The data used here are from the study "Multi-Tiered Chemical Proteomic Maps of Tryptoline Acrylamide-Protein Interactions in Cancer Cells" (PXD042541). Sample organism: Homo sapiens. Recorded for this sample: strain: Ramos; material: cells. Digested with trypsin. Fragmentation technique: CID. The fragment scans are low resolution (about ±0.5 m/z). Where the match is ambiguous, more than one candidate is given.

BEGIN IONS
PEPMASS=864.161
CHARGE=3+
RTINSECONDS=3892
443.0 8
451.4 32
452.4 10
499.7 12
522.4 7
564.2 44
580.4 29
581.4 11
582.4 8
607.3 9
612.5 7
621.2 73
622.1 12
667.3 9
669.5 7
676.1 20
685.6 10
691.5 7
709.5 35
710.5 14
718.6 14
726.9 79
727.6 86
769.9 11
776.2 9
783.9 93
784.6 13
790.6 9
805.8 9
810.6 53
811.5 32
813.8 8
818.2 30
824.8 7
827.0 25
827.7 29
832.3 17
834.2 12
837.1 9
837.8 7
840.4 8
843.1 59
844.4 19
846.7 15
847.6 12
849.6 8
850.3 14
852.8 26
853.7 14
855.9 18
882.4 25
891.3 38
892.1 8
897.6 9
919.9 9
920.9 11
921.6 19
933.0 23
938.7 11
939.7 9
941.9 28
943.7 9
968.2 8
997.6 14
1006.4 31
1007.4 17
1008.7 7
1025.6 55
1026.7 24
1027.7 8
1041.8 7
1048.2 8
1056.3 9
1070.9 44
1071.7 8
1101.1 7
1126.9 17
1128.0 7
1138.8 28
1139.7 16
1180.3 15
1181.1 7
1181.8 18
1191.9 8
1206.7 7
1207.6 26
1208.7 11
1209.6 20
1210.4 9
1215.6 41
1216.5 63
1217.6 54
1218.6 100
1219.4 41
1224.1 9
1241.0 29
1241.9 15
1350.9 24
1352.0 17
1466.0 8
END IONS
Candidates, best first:
  [+304.2071]-K[+304.2071]FLENPDLSQTEEK[+304.2071]	0.99
Modified residues: a TMTpro tag on the N-terminus, a TMTpro tag on K1 and a TMTpro tag on K14
Calculated monoisotopic mass: 2589.4472 Da
Matched intensity: 47%
Bonds covered: 12 of 13
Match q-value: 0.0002
Taxon: Homo sapiens
Observed mass: 2589.461 Da
Fragment matches:
mz,ion
783.9,b8²⁺
726.9,b7²⁺
621.2,b5²⁺
1025.6,y6
810.6,y4
1070.9,b13²⁺
564.2,b4²⁺
891.3,b10²⁺
709.5,y3
451.4,y1
811.5,y4+i
1006.4,b12²⁺
818.2,b9-H2O²⁺
1241.0,b5
580.4,y2
941.9,b11²⁺
1138.8,y7
827.0,b9²⁺
1026.7,y6+i
1350.9,y9
676.1,y9²⁺
921.6,y5-NH3
1352.0,y9+i
1126.9,b4
1139.7,y7+i
1241.9,b5+i
710.5,y3+i
499.7,b3²⁺
581.4,y2+i
938.7,y5
452.4,y1+i
443.0,b2²⁺
691.5,y3-H2O
669.5,b6²⁺
1128.0,b4+i